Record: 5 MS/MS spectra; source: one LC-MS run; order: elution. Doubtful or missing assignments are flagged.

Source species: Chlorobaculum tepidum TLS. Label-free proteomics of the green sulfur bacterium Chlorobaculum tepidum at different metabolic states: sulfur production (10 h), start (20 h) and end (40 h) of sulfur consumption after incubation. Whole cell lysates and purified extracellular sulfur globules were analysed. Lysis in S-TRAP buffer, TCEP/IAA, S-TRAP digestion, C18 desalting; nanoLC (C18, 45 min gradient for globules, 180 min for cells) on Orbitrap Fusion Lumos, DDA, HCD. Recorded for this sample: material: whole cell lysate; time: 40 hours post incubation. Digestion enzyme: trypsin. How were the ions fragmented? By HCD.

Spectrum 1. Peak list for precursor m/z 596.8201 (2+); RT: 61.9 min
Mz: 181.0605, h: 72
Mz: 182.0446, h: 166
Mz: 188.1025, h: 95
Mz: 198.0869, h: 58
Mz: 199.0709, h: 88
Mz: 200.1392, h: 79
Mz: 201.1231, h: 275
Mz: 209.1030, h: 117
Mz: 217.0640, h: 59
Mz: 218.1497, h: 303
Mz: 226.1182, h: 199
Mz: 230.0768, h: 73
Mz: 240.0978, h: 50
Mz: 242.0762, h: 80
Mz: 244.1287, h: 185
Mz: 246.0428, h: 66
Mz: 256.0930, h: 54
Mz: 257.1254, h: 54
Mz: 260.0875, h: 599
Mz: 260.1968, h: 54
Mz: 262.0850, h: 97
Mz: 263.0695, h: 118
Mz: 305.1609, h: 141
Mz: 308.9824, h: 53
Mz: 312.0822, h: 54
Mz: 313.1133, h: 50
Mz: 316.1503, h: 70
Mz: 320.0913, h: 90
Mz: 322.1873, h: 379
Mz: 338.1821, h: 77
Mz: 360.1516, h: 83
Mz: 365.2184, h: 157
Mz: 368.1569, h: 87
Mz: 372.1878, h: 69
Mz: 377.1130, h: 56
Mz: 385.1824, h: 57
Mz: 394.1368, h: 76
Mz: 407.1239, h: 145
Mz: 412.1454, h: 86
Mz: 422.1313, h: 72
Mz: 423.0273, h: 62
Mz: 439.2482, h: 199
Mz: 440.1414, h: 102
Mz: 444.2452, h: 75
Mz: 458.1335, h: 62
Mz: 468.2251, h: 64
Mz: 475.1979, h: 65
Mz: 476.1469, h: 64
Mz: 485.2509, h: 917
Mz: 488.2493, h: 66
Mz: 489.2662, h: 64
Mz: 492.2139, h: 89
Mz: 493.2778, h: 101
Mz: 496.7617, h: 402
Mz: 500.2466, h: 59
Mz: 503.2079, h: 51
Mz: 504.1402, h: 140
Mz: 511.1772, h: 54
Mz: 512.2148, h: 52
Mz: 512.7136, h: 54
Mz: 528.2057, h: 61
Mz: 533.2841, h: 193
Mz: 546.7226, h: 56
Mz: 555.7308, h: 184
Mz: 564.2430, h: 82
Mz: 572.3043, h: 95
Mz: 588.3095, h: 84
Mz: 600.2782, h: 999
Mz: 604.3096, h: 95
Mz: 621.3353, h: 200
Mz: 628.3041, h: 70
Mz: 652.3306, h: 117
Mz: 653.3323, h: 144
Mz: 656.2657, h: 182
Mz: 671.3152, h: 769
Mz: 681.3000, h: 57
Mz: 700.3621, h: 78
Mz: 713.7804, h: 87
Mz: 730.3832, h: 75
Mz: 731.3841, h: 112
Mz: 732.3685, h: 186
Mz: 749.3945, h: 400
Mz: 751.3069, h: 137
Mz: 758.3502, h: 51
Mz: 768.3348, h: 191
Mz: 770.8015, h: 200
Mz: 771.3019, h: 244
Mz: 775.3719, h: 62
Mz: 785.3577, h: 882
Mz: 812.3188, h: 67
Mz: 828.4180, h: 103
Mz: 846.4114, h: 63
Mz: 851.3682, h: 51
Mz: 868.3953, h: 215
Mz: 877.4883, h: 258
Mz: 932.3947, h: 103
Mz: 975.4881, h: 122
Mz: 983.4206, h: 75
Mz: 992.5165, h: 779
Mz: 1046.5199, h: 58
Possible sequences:
* SIDKQQQFAK (prob. 99%)
What each peak is:
y8 992.5165
y8++ 496.7617
y6 749.3945
y2 218.1497
b2 201.1231
y7 877.4883
y5 621.3353
y7++ 439.2482
y6-NH3 732.3685
y3 365.2184
b8 975.4881
b7 828.4180
y4 493.2778
b5 572.3043
y5-NH3 604.3096
p-NH3++ 588.3095
y2-H2O 200.1392
b6 700.3621
b4 444.2452
b3 316.1503
int. DKQ 372.1878
b8++ 488.2493
int. DKQQ 500.2466
b9 1046.5199
int. QQQ 385.1824

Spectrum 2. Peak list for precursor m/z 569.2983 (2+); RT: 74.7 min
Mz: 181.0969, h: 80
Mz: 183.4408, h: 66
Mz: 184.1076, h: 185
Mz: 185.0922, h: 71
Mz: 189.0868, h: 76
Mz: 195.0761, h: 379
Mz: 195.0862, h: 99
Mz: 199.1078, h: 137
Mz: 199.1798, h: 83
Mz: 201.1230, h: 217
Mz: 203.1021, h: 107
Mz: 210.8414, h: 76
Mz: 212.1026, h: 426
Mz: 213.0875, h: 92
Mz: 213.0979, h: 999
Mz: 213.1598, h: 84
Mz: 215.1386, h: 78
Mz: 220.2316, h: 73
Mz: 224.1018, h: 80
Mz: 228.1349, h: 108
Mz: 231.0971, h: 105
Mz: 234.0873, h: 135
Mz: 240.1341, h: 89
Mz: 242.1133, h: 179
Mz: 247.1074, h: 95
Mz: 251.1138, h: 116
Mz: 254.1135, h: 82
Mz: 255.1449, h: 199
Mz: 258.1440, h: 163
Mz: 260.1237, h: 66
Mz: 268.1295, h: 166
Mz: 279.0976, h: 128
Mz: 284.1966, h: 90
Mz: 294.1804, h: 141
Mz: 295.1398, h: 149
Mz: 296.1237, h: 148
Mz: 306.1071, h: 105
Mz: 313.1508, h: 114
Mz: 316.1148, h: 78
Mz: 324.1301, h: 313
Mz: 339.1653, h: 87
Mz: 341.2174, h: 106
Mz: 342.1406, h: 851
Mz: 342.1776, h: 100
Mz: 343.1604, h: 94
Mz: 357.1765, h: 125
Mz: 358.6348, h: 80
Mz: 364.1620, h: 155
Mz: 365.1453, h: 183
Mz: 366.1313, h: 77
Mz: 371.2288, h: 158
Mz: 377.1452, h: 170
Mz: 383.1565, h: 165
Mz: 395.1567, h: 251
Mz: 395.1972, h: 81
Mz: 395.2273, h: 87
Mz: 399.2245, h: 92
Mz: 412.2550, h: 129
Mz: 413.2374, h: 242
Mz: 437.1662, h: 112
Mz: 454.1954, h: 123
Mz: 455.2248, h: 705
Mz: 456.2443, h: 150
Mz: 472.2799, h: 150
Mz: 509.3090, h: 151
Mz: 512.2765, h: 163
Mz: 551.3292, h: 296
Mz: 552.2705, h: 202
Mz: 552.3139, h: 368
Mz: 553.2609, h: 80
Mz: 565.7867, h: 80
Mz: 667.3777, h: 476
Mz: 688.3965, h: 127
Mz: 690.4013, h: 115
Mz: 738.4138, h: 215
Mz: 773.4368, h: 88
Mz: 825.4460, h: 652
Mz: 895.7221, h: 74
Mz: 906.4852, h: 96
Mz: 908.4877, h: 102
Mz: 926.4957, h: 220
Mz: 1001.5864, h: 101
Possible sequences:
* NPTSAVIIEGH (prob. 99%)
What each peak is:
y2 213.0979
y3 342.1406
y4 455.2248
y8 825.4460
y6 667.3777
b2 212.1026
b2-NH3 195.0761
y3-H2O 324.1301
int. IIEG 413.2374
y9 926.4957
y7 738.4138
a2 184.1076
int. TSA-H2O 242.1133
b4-NH3 383.1565
y10++ 512.2765
int. SAV 258.1440
int. SAVI 371.2288
int. PTSAV 456.2443
b3-H2O 295.1398
b3-NH3 296.1237
int. PT 199.1078
int. PTSA 357.1765
b5-NH3 454.1954
b3 313.1508
y2-H2O 195.0862
int. AVI 284.1966
int. SAV-H2O 240.1341
int. VI 213.1598
b6-NH3 553.2609
int. PT-H2O 181.0969
int. TS 189.0868
int. TSA 260.1237

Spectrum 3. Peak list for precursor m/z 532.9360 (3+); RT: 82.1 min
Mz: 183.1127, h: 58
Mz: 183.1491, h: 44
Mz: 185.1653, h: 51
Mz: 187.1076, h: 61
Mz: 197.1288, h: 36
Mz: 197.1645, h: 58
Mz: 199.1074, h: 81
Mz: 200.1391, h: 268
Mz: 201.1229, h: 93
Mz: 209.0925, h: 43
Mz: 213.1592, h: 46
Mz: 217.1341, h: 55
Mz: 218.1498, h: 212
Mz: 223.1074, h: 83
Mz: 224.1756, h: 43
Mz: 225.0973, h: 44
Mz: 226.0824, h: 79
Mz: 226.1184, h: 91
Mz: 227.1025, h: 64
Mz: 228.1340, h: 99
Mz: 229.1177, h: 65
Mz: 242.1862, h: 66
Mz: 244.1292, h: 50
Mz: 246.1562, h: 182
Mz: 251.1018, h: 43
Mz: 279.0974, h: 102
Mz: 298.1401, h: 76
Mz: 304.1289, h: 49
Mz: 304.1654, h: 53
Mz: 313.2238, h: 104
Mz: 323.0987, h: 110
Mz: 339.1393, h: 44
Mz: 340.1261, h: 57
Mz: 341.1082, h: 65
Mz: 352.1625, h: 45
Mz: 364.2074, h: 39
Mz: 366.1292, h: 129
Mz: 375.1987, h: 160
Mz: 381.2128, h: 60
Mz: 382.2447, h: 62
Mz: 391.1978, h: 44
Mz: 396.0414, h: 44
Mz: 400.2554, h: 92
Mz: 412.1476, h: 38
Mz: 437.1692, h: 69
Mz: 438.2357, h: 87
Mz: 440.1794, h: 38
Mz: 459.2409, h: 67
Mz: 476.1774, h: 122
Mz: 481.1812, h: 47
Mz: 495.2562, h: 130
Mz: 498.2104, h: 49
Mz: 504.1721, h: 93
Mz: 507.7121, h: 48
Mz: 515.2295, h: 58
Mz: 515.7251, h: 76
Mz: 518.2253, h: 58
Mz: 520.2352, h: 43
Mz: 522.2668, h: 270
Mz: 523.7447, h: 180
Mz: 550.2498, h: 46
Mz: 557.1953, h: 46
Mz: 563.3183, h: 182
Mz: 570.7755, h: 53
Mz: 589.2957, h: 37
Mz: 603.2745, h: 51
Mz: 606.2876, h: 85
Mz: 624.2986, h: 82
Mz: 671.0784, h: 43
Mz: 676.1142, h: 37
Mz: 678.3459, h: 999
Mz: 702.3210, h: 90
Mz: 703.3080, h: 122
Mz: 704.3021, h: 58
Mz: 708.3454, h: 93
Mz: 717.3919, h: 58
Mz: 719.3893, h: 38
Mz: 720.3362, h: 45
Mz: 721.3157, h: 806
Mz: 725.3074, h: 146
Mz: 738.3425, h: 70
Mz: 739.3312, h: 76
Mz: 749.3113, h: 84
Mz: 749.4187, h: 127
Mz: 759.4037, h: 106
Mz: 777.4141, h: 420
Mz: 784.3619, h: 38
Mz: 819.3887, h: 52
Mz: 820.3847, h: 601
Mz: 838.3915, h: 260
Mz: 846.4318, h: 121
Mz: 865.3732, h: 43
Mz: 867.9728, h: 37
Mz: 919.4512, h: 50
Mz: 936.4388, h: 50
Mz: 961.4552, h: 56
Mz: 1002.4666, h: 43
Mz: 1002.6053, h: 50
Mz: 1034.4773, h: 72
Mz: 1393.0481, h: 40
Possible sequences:
* KLASYDVVN(-nh3)EGGYAK (prob. 75%)
What each peak is:
b6 678.3459
y7 721.3157
y8 820.3847
b7 777.4141
y2-H2O 200.1391
y2 218.1498
b5 563.3183
y5 495.2562
int. SYD 366.1292
a7 749.4187
y7-H2O 703.3080
b7-H2O 759.4037
b3 313.2238
int. YD 279.0974
y2-NH3 201.1229
b4 400.2554
y4 438.2357
y6-H2O 606.2876
int. SY-CO 223.1074
y6 624.2986
y10 1034.4773
int. ASYD 437.1692
b2 242.1862
int. N(-nh3)EGG 341.1082
b4-H2O 382.2447
y3 381.2128
y9 919.4512
int. SY 251.1018
b2-H2O 224.1756

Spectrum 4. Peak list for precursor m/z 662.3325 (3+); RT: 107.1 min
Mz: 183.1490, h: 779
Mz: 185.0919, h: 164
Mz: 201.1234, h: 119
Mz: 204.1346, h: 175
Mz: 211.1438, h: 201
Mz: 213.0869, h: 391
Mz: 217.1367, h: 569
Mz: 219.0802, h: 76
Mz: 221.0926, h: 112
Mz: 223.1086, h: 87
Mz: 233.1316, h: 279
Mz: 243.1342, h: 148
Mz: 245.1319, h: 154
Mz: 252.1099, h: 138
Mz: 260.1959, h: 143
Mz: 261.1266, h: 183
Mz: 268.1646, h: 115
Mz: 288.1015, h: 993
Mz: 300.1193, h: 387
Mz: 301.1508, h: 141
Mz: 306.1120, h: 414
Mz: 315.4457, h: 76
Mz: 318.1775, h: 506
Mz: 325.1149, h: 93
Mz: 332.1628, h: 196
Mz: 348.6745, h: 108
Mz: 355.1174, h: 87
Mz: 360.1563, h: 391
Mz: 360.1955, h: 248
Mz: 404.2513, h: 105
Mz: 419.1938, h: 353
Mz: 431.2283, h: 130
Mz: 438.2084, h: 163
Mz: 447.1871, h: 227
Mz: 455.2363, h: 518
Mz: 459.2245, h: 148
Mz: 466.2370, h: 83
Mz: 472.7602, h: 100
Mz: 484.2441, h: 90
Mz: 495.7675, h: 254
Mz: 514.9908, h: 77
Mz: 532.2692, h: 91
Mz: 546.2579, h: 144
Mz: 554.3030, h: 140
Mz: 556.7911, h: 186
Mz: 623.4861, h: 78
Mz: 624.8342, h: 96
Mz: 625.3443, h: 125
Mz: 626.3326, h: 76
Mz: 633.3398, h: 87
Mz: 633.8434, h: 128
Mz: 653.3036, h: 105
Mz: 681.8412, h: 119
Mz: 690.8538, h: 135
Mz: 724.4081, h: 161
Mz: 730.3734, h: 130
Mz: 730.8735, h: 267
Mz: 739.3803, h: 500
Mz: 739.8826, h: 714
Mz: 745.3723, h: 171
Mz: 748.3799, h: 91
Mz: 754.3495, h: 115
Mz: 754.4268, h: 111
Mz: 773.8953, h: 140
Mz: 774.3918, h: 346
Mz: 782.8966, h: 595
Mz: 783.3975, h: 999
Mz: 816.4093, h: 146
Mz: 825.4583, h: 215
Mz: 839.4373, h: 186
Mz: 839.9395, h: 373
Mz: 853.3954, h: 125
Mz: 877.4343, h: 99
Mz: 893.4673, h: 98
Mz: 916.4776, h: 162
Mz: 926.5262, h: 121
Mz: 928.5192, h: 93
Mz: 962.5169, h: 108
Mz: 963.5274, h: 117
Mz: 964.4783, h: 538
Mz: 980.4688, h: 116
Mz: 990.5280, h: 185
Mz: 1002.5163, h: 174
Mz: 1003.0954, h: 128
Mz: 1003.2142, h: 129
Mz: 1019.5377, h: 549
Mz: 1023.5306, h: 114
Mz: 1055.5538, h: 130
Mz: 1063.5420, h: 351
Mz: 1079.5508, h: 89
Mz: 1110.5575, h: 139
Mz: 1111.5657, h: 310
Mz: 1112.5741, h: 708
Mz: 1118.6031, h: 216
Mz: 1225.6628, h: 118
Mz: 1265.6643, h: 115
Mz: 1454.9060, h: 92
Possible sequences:
* SSMISPDFVGHTVAVHNGK with an M+2 precursor (prob. 99%)
What each peak is:
y15++ isotope 783.3975
b3-H2O 288.1015
y14++ isotope 739.8826
y15++ 782.8966
y10 1019.5377
y4 455.2363
y3 318.1775
y14++ 739.3803
b3 306.1120
int. PDF 360.1563
int. SPD 300.1193
y16++ isotope 839.9395
b4 419.1938
y15-H2O++ isotope 774.3918
y14-NH3++ 730.8735
int. SPDF 447.1871
y11 1118.6031
y8 825.4583
int. SMI 332.1628
y16++ 839.4373
y2 204.1346
y10-NH3 1002.5163
y4-NH3 438.2084
y7 724.4081
int. PDFV 459.2245
y3-NH3 301.1508
y15-H2O++ 773.8953
y5 554.3030
y13++ 690.8538
y14-H2O++ 730.3734
y12++ isotope 633.8434
y6 625.3443
y9 isotope 963.5274
y12 1265.6643
y9 962.5169
int. PDFVGH 653.3036
y9-H2O++ 472.7602
y12++ 633.3398

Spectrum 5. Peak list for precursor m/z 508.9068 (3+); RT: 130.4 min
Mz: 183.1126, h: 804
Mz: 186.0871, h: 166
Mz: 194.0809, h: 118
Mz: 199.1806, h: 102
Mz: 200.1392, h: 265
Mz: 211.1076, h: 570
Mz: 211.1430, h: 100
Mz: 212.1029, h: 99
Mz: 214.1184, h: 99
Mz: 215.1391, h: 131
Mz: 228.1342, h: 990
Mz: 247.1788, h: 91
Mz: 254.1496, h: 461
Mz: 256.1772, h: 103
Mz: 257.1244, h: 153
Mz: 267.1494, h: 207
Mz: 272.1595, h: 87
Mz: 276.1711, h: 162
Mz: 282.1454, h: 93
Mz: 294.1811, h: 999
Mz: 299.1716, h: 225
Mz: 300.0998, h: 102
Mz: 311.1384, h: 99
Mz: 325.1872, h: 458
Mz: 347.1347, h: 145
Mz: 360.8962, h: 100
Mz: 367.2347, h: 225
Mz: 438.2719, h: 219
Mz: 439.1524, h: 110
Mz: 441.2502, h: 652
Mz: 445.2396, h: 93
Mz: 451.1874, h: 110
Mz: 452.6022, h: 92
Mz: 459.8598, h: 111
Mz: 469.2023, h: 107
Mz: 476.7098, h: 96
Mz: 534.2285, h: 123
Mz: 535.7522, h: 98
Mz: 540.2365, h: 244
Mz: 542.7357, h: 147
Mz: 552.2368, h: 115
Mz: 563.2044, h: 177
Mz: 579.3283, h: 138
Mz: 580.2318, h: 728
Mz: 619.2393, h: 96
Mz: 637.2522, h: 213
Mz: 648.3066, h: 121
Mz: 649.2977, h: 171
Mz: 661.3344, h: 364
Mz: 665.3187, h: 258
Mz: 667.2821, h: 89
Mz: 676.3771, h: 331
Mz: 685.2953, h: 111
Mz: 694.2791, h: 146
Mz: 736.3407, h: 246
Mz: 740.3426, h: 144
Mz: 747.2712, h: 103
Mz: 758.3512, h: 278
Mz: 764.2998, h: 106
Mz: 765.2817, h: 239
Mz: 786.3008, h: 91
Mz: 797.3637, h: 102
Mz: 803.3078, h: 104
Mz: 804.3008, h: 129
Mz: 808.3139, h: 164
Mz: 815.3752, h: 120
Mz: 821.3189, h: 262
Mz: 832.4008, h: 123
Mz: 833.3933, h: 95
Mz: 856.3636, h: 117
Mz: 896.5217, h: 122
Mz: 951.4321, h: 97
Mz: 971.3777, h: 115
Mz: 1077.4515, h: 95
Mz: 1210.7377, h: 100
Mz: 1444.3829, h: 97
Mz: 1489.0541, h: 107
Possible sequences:
* LNAAADLGNGYFFK plus an aluminium ion in place of three protons (+23.958 Da), site not determined (prob. 90%)
What each peak is:
y2 294.1811
b2 228.1342
b6 580.2318
b5 441.2502
b2-NH3 211.1076
y5 661.3344
y6-NH3 758.3512
a2 200.1392
b3 299.1716
b6-NH3 563.2044
y12++ 649.2977
y2-H2O 276.1711
int. NAA 257.1244
y9++ 542.7357
y7 832.4008
y9-NH3++ 534.2285
y7-NH3 815.3752
a6 552.2368
int. AAA 214.1184
b3-NH3 282.1454